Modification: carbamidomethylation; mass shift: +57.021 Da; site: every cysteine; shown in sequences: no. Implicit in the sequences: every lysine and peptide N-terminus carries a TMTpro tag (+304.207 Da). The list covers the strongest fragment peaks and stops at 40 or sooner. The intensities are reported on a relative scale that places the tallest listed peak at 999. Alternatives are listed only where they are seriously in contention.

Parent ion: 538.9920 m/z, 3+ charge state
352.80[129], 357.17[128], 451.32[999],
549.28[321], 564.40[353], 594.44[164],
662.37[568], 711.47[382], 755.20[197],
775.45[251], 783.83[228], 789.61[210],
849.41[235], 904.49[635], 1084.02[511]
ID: EDILEFIK
Probability correct: 0.99
Elemental formula: C63[13C]14H125N11[15N]4O21; Calculated monoisotopic mass: 1613.9526 Da; Mass error: +1.0 ppm; Explained intensity: 66%; Bond coverage: 6 of 7; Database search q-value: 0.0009; Protein: Cullin-5 (CUL5, Q93034); Position in protein: 67-74; Measured neutral mass: 1613.954 Da; Residues whose order the peaks leave open: E1-D2
Fragment annotation:
* 451.32 = y(1)
* 564.40 = y(2)
* 711.47 = y(3)
* 549.28 = b(2)
* 662.37 = b(3)
* 775.45 = b(4)
* 904.49 = b(5)

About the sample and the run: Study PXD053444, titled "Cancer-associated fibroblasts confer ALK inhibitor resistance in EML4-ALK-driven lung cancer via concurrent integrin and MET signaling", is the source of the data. The sample is from Homo sapiens. Urea lysis, reduction/alkylation, Lys-C digestion, TMTpro 16-plex labelling, pooling, high-pH reversed-phase fractionation into 24 concatenated fractions; nanoLC C18 120-min gradient, Q Exactive HF-X, top-20 DDA. The sample: run type: fraction series; extract: whole proteome (no phospho-enrichment); tmt channels: vehicle (DMSO) or ALK inhibitor (AL1), monoculture or coculture with fibroblasts, 4 replicates each; fraction: 15.